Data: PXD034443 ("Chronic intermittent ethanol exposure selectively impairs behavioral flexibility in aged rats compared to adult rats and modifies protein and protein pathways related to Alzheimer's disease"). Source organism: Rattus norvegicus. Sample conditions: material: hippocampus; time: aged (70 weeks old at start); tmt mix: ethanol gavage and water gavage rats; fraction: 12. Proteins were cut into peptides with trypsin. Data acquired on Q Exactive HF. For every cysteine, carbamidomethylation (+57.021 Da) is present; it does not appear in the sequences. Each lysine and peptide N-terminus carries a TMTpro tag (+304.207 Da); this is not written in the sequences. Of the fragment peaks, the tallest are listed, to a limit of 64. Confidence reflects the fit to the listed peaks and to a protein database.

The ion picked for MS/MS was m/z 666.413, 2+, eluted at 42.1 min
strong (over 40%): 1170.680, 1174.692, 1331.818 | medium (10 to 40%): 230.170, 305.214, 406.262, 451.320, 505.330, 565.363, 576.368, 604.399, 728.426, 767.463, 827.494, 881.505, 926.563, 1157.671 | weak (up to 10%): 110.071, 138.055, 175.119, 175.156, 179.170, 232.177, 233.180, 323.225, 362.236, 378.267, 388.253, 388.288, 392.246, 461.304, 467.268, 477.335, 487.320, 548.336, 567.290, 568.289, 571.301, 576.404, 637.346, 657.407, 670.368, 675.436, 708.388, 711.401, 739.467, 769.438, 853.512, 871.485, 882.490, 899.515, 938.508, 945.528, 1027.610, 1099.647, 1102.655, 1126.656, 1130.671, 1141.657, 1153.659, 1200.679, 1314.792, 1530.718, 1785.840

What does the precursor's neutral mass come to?
1330.811 Da [(m/z − 1.00728) × 2].

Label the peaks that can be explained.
{"451.320": "y_1", "565.363": "y_3", "728.426": "y_4", "827.494": "y_5", "926.563": "y_6", "406.262": "b_1", "505.330": "b_2", "604.399": "b_3", "767.463": "b_4", "881.505": "b_6", "548.336": "y_3-NH3", "711.401": "y_4-NH3", "487.320": "b_2-H2O", "378.267": "a_1", "477.335": "a_2", "576.404": "a_3", "739.467": "a_4", "853.512": "a_6", "657.407": "parent-H2O++", "1331.818": "parent", "305.214": "tag ion"}

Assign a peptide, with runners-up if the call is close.
* TVVYGGK - very strong, 98%

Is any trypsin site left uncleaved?
It has none.

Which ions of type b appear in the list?
b1, b2, b3, b4 and b6.